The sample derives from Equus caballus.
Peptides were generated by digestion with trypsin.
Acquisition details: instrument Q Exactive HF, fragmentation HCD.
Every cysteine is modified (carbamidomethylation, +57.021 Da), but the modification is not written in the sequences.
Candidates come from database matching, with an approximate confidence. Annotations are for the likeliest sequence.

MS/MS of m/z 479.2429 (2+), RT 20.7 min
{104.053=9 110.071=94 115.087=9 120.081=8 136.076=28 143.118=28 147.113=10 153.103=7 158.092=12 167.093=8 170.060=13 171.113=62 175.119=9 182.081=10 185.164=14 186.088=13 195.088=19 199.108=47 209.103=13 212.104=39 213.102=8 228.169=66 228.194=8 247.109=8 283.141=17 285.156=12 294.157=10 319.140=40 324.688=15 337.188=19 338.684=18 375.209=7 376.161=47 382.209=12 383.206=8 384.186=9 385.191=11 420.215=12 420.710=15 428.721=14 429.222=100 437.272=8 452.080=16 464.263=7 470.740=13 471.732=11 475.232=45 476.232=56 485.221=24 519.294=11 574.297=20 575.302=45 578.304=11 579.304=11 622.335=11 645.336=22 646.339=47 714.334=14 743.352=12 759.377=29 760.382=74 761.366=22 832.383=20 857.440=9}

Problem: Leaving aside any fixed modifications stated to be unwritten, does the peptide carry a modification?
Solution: No reportable modification.

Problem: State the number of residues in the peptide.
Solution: A total of 9 residues.

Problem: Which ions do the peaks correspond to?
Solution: immonium H = 110.071; immonium Y = 136.076; a2 = 171.113; y1 = 182.081; b2 = 199.108; internal PNA = 283.141; a3 = 285.156; internal VGH = 294.157; y2 = 319.140; y3 = 376.161; internal PNAV = 382.209; b4 = 384.186; y8²⁺ = 428.721; y4 = 475.232; y5 = 574.297; y6 = 645.336; y7 = 759.377

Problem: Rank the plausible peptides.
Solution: TPNAVVGHY
Estimated confidence: 99%
Alternative assignments: nothing close

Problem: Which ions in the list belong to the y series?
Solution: y1, y2, y3, y4, y5, y6, y7 and y8.